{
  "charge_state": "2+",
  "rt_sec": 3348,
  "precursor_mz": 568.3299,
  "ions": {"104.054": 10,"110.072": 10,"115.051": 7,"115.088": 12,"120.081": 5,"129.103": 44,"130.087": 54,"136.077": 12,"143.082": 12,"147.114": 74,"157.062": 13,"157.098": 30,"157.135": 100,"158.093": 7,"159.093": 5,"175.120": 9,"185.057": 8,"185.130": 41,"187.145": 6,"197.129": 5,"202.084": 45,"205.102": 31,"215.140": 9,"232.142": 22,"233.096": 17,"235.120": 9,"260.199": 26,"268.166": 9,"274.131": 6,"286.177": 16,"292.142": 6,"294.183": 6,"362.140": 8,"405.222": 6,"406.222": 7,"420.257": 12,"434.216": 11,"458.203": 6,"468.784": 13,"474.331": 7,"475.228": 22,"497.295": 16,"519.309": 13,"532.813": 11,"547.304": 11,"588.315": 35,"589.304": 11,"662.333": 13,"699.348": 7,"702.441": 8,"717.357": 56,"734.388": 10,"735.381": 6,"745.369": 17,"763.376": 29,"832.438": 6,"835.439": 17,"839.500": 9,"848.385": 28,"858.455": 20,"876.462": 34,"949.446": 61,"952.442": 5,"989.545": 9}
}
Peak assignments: 110.072 is H immonium; 115.088 is a2; 129.103 is y1-18; 130.087 is y1-17; 143.082 is b2; 147.114 is y1; 260.199 is y2; 286.177 is y5-18^2; 292.142 is GPH internal; 406.222 is a5; 420.257 is y7^2; 434.216 is b5; 468.784 is y8^2; 474.331 is y4; 497.295 is y9^2; 519.309 is a6; 532.813 is y10^2; 547.304 is b6; 662.333 is b7; 702.441 is y6; 735.381 is a8; 745.369 is b8-18; 763.376 is b8; 839.500 is y7; 858.455 is b9-18; 876.462 is b9; 989.545 is b10
Leading candidate: AAGPHIDTLIK
Probability correct: 0.99
Alternatives: none in contention
Molecular formula: C51H86N14O15 | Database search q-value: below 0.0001 | Measured neutral mass: 1134.645 Da | Order not shown by the fragments: none
Further peaks fit a co-eluting peptide: AITMEINEGR, charge 2, m/z 567.29; its peaks: 175.120 is y1; 185.130 is b2; 232.142 is y2; 475.228 is y4; 588.315 is y5; 717.357 is y6; 949.446 is y8

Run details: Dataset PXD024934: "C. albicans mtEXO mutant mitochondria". Sample source (organism): Candida albicans. The protease used was trypsin. Which instrument and fragmentation? LTQ Orbitrap Elite and HCD.